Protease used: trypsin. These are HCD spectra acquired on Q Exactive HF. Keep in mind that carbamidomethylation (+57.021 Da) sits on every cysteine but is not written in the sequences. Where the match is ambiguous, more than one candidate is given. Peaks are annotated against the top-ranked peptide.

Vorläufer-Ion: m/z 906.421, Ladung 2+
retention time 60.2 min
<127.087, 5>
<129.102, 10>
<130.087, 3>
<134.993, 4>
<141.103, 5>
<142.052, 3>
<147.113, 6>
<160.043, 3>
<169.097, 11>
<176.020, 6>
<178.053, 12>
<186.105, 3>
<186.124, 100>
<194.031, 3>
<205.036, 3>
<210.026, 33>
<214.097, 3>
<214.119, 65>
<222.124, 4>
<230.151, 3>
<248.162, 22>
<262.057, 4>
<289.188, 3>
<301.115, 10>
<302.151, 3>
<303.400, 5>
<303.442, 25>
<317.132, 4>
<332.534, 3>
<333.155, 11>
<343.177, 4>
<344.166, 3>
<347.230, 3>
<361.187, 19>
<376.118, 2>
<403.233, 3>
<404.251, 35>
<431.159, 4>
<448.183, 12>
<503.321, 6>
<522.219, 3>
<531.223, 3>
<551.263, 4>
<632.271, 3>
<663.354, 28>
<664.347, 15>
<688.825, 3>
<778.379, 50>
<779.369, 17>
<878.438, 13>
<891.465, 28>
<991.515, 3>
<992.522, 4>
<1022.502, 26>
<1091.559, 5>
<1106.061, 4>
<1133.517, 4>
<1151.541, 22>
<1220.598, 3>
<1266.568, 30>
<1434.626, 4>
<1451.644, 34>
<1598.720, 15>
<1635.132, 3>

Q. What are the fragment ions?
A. 147.113 -> y1, 248.162 -> y2, 347.230 -> y3, 404.251 -> y4, 503.321 -> y5, 663.354 -> y6, 778.379 -> y7, 891.465 -> y8, 1022.502 -> y9, 1151.541 -> y10, 1266.568 -> y11, 1451.644 -> y13, 1598.720 -> y14, 214.119 -> b2, 361.187 -> b3, 129.102 -> y1-H2O, 130.087 -> y1-NH3, 230.151 -> y2-H2O, 1133.517 -> y10-H2O, 688.825 -> y12-H2O++, 1434.626 -> y13-NH3, 343.177 -> b3-H2O, 344.166 -> b3-NH3, 186.124 -> a2, 301.115 -> int GQD, 333.155 -> int FGQ, 376.118 -> int DEM, 448.183 -> int FGQD

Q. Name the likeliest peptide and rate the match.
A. NVFGQDEMIDCVGVTK, 0.99

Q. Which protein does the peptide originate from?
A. Uncharacterized protein, isoform A (Dvir\GJ23255, B4LZI6), residues 209 to 224.